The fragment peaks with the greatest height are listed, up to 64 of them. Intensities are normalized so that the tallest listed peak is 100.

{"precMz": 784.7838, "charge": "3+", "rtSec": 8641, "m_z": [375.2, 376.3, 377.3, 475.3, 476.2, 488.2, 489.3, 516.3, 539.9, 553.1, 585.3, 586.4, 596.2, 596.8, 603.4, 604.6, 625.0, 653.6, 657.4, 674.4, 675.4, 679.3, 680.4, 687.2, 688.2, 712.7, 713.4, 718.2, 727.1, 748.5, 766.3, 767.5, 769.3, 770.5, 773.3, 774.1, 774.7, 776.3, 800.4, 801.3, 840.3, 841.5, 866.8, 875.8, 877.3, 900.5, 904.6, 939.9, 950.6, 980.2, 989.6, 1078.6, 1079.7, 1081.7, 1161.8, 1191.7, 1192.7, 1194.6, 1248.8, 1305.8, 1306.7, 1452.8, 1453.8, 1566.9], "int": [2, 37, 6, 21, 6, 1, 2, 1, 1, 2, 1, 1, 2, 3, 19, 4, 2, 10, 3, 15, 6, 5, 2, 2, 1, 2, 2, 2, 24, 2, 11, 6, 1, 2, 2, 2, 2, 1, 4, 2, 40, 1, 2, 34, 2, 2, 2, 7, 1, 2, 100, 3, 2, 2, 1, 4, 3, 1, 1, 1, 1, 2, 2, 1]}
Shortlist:
* [TMT6plex]-GTQYSPSQIGGFLLAQVK[TMT6plex], probability 99%
Modified residues: a TMT 6/10/11-plex tag on the N-terminus and a TMT 6/10/11-plex tag on K18
Mass error: +1.7 ppm
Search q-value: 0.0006
Protein: Heat shock protein 70 (PAPYR_2959, A0ABQ8URM6)
Residues: 122-139
Observed mass: 2351.330 Da
Annotation:
y1: 376.3
y2: 475.3
y3: 603.4
y4: 674.4
y6: 900.5
y8(2+): 553.1
b4: 679.3
b5: 766.3
b8: 1078.6
b9: 1191.7
b9(2+): 596.8
b10(2+): 625.0
b11(2+): 653.6
b12(2+): 727.1
b14(2+): 840.3
b15(2+): 875.8
y4-NH3: 657.4
y1 isotope: 377.3
y2 isotope: 476.2
y3 isotope: 604.6
y4 isotope: 675.4
b4 isotope: 680.4
b8 isotope: 1079.7
b9 isotope: 1192.7

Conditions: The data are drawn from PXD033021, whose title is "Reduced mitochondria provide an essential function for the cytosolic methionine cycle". Biological source: Paratrimastix pyriformis. Differential centrifugation fractions (9 pellets plus cytosol); SP3 trypsin digestion; TMT10plex labelling; pooled and high-pH reversed-phase fractionated into 8 fractions; nanoLC on 50 cm EASY-Spray column, Orbitrap Fusion SPS-MS3. Sample conditions: material: cells; tmt channels: differential centrifugation subcellular fractions (LOPIT). The proteins had been digested by trypsin. Spectra from Orbitrap Fusion, fragmentation method CID. Expect fragment mass errors of up to 0.5 m/z.